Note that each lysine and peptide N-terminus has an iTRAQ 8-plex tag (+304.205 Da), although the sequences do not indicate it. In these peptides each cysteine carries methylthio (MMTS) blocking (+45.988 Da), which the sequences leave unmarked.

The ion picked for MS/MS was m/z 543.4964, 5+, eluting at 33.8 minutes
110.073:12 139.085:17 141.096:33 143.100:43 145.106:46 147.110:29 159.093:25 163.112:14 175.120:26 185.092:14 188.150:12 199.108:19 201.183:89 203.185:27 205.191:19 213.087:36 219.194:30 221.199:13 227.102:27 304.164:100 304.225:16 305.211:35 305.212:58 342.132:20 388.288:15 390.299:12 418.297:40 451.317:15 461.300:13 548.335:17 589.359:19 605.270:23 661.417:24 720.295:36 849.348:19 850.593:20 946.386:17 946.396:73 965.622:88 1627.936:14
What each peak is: 175.120 = y1; 304.164 = y2; 605.270 = y4; 720.295 = y5; 849.348 = y6; 946.386 = y7; 418.297 = b1; 850.593 = b2; 965.622 = b3; 589.359 = b5²⁺; 390.299 = a1; 342.132 = int. PED; 159.093 = immonium W; 305.212 = whole tag
Sequences that fit:
  IKDPDASKPEDWDER | 0.99
Mods: only the fixed ones | Molecular formula: C98[13C]21H189N30[15N]3O38 | Calculated monoisotopic mass: 2712.4487 Da | Explained intensity: 42% | Bond coverage: 10 of 14 | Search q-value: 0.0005 | Species: Homo sapiens | Stretches of unproven order: P4-D5, A6-K8, W12-D13

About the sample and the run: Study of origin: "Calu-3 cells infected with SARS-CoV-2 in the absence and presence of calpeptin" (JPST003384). The material is from Homo sapiens. Experimental condition: strain: Calu-3; material: cells. Digestion enzyme: trypsin. The instrument in this experiment was TripleTOF 5600.